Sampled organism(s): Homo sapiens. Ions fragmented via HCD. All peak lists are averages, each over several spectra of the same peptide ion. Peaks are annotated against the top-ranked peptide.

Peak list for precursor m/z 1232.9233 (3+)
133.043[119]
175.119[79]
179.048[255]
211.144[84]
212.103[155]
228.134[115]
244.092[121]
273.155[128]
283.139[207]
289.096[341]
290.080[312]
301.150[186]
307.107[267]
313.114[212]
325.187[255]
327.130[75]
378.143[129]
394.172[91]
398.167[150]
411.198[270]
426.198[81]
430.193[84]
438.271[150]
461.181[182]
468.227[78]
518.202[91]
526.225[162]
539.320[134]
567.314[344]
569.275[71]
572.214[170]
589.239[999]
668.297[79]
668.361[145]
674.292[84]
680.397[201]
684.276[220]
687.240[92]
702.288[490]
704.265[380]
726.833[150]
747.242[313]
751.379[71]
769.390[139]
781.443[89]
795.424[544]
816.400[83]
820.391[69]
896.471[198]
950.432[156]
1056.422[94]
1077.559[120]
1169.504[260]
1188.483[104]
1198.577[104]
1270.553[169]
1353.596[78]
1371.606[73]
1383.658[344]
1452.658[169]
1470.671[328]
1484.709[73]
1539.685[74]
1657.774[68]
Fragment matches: 133.043 imm(C(cam)); 179.048 y1; 211.144 int PL; 212.103 int PN; 228.134 int LN; 244.092 int NE; 273.155 a4; 283.139 b4-H2O; 289.096 y2-H2O; 290.080 y2-NH3; 301.150 b4; 307.107 y2; 325.187 int PLN; 327.130 int DPN; 378.143 y3; 398.167 int DPNA; 411.198 int PNAQ; 430.193 int SVNE; 438.271 int PLNL; 461.181 b5; 468.227 int PPC(+57.02)I; 518.202 b6; 567.314 int PLNLE; 569.275 int PPC(+57.02)IT; 572.214 y5-NH3; 589.239 y5; 674.292 a8; 680.397 int PLNLEI; 684.276 b8-H2O; 687.240 y6-NH3; 702.288 b8; 704.265 y6; 1056.422 b11; 1169.504 b12; 1270.553 b13; 1353.596 b14-H2O; 1371.606 b14; 1383.658 y12; 1452.658 b15-H2O; 1470.671 b15; 1484.709 y13; 1539.685 b16-H2O
Candidates:
* SGGVC(+57.02)GPSPPC(+57.02)ITTVSVNESLLTPLNLEIDPNAQC(+57.02) | 90%
Mods: carbamidomethylation on C5, carbamidomethylation on C11 and carbamidomethylation on C35; Formula: C155H254N42O56S3